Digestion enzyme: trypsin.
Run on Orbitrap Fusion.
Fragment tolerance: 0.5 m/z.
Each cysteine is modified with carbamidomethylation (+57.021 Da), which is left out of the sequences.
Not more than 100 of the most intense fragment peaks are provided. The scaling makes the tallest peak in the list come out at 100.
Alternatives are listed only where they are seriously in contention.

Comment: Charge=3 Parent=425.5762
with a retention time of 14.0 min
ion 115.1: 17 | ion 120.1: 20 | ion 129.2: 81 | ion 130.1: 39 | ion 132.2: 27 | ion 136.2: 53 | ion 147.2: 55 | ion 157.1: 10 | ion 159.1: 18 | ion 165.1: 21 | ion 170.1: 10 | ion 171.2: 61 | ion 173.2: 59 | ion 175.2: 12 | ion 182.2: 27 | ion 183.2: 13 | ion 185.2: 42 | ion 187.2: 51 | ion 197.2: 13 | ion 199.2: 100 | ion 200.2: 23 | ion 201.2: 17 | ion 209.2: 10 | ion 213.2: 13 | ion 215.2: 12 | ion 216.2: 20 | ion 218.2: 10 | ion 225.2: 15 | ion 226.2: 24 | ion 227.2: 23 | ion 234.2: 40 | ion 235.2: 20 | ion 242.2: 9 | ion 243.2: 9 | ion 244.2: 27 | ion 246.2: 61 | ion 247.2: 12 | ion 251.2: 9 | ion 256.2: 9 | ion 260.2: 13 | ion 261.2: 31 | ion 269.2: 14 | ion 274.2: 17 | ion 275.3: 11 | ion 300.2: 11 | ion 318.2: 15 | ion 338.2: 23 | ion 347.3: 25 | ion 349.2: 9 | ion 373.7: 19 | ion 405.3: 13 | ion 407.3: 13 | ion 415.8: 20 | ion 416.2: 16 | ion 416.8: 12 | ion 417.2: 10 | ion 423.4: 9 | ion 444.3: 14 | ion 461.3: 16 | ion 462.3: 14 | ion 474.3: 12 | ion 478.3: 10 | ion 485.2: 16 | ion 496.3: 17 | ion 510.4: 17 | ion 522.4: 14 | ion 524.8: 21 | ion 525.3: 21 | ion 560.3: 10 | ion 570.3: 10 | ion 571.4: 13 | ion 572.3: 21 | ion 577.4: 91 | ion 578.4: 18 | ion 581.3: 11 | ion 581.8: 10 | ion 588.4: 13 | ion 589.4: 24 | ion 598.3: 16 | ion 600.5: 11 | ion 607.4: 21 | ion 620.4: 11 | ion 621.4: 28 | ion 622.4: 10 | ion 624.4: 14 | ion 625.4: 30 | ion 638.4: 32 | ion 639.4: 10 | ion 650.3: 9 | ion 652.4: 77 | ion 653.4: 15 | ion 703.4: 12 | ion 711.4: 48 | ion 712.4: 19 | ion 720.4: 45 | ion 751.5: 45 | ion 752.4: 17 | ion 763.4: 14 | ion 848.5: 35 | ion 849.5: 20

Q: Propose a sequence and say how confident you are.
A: IITVHSSLYNK
Confidence in the match: 0.99
Alternatives: -

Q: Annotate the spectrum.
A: 129.2 y1-H2O, 136.2 imm(Y), 147.2 y1, 199.2 a2, 261.2 y2, 474.3 y8^2, 524.8 y9^2, 581.3 y10^2, 624.4 y5, 711.4 y6, 712.4 y6 iso1, 848.5 y7, 849.5 y7 iso1

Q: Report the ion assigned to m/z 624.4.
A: The peak at m/z 624.4 is assigned to y5, which represents the last 5 residues (SLYNK), charge 1+.

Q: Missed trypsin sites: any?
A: Missed sites: 0.

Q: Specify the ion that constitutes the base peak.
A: m/z 199.2, ion a2, the first 2 residues (II), charge 1+, minus CO.

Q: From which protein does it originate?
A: Putative [LysW]-aminoadipate semialdehyde/glutamate semialdehyde transaminase (lysJ, A9A1K8), residues 64 to 74.